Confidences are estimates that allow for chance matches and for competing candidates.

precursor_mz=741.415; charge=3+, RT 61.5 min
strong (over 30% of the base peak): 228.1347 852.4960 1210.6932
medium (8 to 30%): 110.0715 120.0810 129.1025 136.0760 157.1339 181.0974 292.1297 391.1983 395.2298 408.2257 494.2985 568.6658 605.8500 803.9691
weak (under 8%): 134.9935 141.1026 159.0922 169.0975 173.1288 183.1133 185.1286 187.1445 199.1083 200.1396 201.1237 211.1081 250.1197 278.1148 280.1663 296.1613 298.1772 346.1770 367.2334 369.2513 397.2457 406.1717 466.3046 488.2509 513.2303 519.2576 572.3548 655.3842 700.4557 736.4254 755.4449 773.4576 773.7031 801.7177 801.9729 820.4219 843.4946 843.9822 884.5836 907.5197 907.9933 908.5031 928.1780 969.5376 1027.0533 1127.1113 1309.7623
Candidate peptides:
  INYQPPTVVPGGDLAKVQRAV | 99%
Formula: C100H164N28O29
Intensity explained: 70%
Cleavages seen: 8 of 20
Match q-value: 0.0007
Precursor neutral mass: 2221.223 Da
Order taken from the database: I1-N2, T7-V8, P10-K16, V17-V21
Peak labels:
136.08	immonium Y
157.13	internal-LA-CO
173.13	internal-TV-CO
181.10	internal-PT-H2O
183.11	internal-TV-H2O
185.13	internal-LA
199.11	internal-PT
200.14	a(2)
201.12	internal-TV
211.11	b(2)-NH3
228.13	b(2)
250.12	internal-NY-CO
278.11	internal-NY
280.17	internal-PTV-H2O
292.13	internal-YQ
296.16	internal-PPT
298.18	internal-PTV
391.20	b(3)
395.23	internal-PPTV
397.25	internal-PTVV
406.17	internal-NYQ
494.30	internal-PPTVV
519.26	b(4)
572.35	y(5)
605.85	y(12)^2+
655.38	y(13)^2+
755.44	y(15)^2+
803.97	y(16)^2+
843.49	y(17)-H2O^2+
843.98	y(17)-NH3^2+
852.50	y(17)^2+
907.52	y(18)-H2O^2+
1210.69	y(12)
1309.76	y(13)

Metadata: The study covers Escherichia coli and Homo sapiens. Conditions of this sample: strain: A549; material: cells. There was no protease digestion in this experiment. Mass spectrometer Orbitrap Exploris 480, fragmentation HCD.